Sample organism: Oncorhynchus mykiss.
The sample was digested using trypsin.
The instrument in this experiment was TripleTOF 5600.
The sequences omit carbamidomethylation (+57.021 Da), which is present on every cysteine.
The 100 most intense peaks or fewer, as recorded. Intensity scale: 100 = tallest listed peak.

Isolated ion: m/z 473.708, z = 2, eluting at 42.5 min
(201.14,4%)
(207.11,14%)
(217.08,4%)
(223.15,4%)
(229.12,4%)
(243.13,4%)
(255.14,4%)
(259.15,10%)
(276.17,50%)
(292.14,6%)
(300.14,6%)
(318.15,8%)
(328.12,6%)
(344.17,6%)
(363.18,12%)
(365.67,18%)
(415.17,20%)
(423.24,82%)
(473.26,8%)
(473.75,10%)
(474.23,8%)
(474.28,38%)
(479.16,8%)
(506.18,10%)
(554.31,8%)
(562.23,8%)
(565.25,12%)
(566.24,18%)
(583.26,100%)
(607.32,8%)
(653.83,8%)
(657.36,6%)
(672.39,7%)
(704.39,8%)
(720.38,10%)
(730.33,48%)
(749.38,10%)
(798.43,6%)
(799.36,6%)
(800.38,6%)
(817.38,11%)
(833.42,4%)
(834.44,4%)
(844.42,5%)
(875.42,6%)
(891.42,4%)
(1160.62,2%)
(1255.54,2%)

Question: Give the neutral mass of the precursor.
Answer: 945.401 Da, where the mass equals 2 times (m/z − 1.00728).

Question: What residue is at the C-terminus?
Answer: Arginine, i.e. R.

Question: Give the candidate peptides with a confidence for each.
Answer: ESFCFTR, probability 99%

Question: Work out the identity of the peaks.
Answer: y4 at 583.26, y3 at 423.24, y2 at 276.17, y5 at 730.33, y5++ at 365.67, y4-NH3 at 566.24, y4-H2O at 565.25, y6 at 817.38, y4++ at 292.14, y6-H2O at 799.36, b2 at 217.08

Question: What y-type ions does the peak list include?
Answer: y2, y3, y4, y5 and y6.